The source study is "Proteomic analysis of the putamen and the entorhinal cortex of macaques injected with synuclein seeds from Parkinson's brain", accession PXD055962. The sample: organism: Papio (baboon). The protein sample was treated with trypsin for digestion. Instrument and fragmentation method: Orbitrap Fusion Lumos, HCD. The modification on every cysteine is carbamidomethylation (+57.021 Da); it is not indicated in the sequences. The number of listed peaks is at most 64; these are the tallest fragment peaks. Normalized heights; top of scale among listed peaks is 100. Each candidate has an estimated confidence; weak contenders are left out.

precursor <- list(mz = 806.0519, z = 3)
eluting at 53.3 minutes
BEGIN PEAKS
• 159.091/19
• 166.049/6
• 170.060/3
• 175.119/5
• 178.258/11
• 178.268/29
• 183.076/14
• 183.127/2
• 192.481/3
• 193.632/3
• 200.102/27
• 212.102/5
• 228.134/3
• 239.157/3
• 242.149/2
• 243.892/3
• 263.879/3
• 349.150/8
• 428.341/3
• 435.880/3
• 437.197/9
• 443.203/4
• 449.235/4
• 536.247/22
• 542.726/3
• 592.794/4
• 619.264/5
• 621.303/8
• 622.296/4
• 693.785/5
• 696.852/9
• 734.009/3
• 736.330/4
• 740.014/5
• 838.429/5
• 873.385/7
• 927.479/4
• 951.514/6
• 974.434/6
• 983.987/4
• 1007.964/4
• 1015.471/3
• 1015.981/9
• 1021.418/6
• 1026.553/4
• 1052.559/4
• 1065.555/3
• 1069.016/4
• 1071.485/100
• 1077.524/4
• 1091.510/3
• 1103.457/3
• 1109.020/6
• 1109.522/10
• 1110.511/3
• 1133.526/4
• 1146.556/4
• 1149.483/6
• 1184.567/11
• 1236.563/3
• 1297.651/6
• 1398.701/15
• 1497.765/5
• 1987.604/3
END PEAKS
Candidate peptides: {"AQWGSNM[+15.9949]QVTLIPTHDSEVMR": "99%"}
Elemental formula: C102H162N30O34S2; Theoretical neutral mass: 2415.1311 Da; Backbone bonds with an ion: 13 of 20; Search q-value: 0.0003; Protein match: Microtubule associated protein 1B (MAP1B, A0A096NBM8); Residues: 2526-2546; Stretches of unproven order: A1-Q2, S5-Q8, S17-M20
Assigned peaks:
BEGIN PEAKS
• 159.091/19 Imm-W
• 166.049/6 n/a
• 170.060/3 n/a
• 175.119/5 y1
• 178.258/11 n/a
• 178.268/29 n/a
• 183.076/14 b2-NH3
• 183.127/2 n/a
• 192.481/3 n/a
• 193.632/3 n/a
• 200.102/27 b2
• 212.102/5 n/a
• 228.134/3 internal QV
• 239.157/3 n/a
• 242.149/2 n/a
• 243.892/3 n/a
• 263.879/3 n/a
• 349.150/8 n/a
• 428.341/3 n/a
• 435.880/3 n/a
• 437.197/9 y7²⁺
• 443.203/4 b4
• 449.235/4 n/a
• 536.247/22 y9²⁺
• 542.726/3 n/a
• 592.794/4 y10²⁺
• 619.264/5 n/a
• 621.303/8 y5
• 622.296/4 n/a
• 693.785/5 n/a
• 696.852/9 n/a
• 734.009/3 n/a
• 736.330/4 y6
• 740.014/5 n/a
• 838.429/5 n/a
• 873.385/7 y7
• 927.479/4 n/a
• 951.514/6 n/a
• 974.434/6 y8
• 983.987/4 y18-CH4SO²⁺
• 1007.964/4 n/a
• 1015.471/3 n/a
• 1015.981/9 y18²⁺
• 1021.418/6 n/a
• 1026.553/4 n/a
• 1052.559/4 n/a
• 1065.555/3 n/a
• 1069.016/4 n/a
• 1071.485/100 y9
• 1077.524/4 n/a
• 1091.510/3 n/a
• 1103.457/3 n/a
• 1109.020/6 y19²⁺
• 1109.522/10 y19²⁺+i
• 1110.511/3 n/a
• 1133.526/4 n/a
• 1146.556/4 n/a
• 1149.483/6 n/a
• 1184.567/11 y10
• 1236.563/3 n/a
• 1297.651/6 y11
• 1398.701/15 y12
• 1497.765/5 y13
• 1987.604/3 n/a
END PEAKS